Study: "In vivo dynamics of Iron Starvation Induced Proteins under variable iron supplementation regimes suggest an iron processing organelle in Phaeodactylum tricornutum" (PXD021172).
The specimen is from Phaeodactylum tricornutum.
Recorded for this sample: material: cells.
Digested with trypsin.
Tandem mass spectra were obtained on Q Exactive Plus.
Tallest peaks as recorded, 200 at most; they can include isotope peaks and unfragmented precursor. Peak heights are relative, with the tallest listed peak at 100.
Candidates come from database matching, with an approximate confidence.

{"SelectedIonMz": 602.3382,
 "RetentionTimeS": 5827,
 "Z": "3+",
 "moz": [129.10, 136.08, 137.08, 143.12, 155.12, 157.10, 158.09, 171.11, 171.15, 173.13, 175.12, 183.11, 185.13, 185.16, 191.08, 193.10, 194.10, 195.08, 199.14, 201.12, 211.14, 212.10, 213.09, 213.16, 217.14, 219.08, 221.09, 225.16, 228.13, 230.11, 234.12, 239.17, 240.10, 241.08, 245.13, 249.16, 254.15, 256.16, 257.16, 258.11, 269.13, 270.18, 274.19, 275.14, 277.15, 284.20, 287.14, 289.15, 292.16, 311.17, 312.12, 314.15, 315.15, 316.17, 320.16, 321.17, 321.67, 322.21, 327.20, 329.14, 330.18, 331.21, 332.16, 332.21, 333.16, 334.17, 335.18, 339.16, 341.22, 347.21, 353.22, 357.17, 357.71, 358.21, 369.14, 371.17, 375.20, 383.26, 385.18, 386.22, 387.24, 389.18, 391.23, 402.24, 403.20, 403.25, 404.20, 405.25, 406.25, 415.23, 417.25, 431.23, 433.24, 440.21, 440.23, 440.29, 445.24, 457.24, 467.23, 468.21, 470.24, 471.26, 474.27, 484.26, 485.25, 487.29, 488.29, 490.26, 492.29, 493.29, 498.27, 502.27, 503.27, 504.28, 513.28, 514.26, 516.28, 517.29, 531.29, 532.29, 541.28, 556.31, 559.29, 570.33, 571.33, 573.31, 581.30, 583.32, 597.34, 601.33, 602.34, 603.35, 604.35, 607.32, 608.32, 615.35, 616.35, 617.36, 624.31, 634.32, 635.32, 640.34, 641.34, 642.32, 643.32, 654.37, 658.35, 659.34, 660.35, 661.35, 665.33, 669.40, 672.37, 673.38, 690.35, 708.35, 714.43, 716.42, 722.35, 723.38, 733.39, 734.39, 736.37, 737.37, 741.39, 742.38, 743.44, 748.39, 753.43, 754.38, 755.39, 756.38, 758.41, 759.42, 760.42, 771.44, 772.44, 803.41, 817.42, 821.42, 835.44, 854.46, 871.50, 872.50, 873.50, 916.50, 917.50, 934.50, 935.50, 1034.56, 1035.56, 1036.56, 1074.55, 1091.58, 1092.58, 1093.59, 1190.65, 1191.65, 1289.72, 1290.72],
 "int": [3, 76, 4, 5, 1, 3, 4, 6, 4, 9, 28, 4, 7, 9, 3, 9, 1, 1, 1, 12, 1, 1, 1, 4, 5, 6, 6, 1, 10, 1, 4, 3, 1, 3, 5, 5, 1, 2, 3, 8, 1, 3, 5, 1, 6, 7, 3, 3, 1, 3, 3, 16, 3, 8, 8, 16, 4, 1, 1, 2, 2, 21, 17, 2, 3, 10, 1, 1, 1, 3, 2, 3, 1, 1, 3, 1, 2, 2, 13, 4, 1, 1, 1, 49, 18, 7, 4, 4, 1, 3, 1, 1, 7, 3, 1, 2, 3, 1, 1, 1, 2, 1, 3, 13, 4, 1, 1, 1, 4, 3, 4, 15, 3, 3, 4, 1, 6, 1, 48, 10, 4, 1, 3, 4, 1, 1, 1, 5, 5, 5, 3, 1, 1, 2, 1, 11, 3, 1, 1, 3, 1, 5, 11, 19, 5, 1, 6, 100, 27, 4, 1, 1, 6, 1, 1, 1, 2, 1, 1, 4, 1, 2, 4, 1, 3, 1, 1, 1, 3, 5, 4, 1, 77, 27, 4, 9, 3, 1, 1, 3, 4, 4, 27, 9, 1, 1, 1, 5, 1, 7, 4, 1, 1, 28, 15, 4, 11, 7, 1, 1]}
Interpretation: ISMLAVVGYLVQEAGVR
Confidence: near certain, 99%
Not ruled out: nothing close
PTMs: none
Monoisotopic mass: 1803.9917 Da
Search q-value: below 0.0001
Precursor neutral mass: 1803.993 Da
Order not fixed by the main ion series: I1-S2
Peak labels: 659.34 y6, 758.41 y7, 136.08 Y immonium, 402.24 y4, 531.29 y5, 1091.58 y10, 175.12 y1, 871.50 y8, 660.35 y6 isotope, 759.42 y7 isotope, 331.21 y3, 642.32 y6-17, 403.20 int. SMLA, 332.16 b3, 314.15 b3-18, 321.17 y6-18^2+, 1092.58 y10 isotope, 201.12 b2, 641.34 y6-18, 1190.65 y11, 615.35 b6, 532.29 y5 isotope, 334.17 int. GYL, 228.13 int. VQ, 872.50 y8 isotope, 193.10 int. GY-28, 771.44 b8, 185.16 int. LV-28, 173.13 a2, 320.16 int. VGY, 258.11 int. QE, 316.17 int. MLA, 284.20 int. LAV, 403.25 y4 isotope, 1034.56 y9, 1191.65 y11 isotope, 433.24 int. VGYL, 185.13 int. LA, 171.11 int. AV, 672.37 y13-17^2+, 221.09 int. GY, 219.08 int. SM, 277.15 int. YL, 516.28 b5, 249.16 int. YL-28, 934.50 b9, 217.14 int. ML-28, 597.34 b6-18, 274.19 y2, 643.32 y6-17 isotope, 143.12 int. AV-28, 245.13 int. ML, 158.09 y1-17, 513.28 y5-18, 183.11 b2-18, 1035.56 y9 isotope, 760.42 y7 2nd isotope, 171.15 int. VV-28, 498.27 b5-18, 321.67 y6-18^2+ isotope, 661.35 y6 2nd isotope, 1093.59 y10 2nd isotope, 137.08 Y immonium isotope, 404.20 int. SMLA isotope, 213.16 int. LV, 753.43 b8-18, 270.18 int. AVV, 357.17 int. VQE, 415.23 int. MLAV, 504.28 int. YLVQ, 129.10 int. VG-28, 257.16 y2-17, 333.16 b3 isotope, 616.35 b6 isotope, 772.44 b8 isotope, 741.39 y7-17, 157.10 int. VG, 315.15 b3-18 isotope, 191.08 int. SM-28, 445.24 b4, 329.14 int. QEA, 330.18 y6^2+, 332.21 y3 isotope, 383.26 int. LAVV, 256.16 int. VVG, 517.29 b5 isotope, 417.25 a4, 1074.55 y10-17, 199.14 int. VV, 514.26 y5-17, 327.20 int. AVVG, 1289.72 y12, 341.22 int. LVQ, 1290.72 y12 isotope, 240.10 int. QE-18, 617.36 b6 2nd isotope, 335.18 int. GYL isotope, 339.16 int. VQE-18, 1036.56 y9 2nd isotope, 873.50 y8 2nd isotope, 935.50 b9 isotope, 230.11 int. QE-28, 194.10 int. GY-28 isotope